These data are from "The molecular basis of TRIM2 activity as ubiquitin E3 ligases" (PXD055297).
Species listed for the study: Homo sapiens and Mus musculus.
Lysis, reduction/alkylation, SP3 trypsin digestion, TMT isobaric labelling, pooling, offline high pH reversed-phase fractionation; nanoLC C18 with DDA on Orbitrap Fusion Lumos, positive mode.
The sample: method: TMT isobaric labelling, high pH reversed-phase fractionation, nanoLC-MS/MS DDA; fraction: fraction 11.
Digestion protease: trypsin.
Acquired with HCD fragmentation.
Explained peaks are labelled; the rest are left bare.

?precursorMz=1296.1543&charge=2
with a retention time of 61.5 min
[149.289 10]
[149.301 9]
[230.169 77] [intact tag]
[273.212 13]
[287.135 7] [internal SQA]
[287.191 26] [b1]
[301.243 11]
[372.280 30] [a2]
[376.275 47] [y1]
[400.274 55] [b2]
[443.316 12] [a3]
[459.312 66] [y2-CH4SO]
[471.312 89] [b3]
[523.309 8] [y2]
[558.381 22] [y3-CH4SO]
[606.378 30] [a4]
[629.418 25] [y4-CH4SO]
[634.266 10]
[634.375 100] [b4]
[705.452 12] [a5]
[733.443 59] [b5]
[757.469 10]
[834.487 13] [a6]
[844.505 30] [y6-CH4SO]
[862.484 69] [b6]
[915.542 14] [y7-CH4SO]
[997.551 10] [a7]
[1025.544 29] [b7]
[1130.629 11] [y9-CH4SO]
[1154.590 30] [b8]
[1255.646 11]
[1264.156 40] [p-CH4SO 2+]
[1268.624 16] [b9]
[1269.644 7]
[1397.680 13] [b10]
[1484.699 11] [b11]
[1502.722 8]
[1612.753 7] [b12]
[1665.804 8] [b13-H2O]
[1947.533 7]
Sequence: [TMT6plex]-GLAYVEYENESQASQAVM[Oxidation]K[TMT6plex]
Match probability: 0.99
Other candidates: none found
Theoretical neutral mass: 2590.2991 Da; Mass error: -1.9 ppm; Backbone bonds with an ion: 14 of 18; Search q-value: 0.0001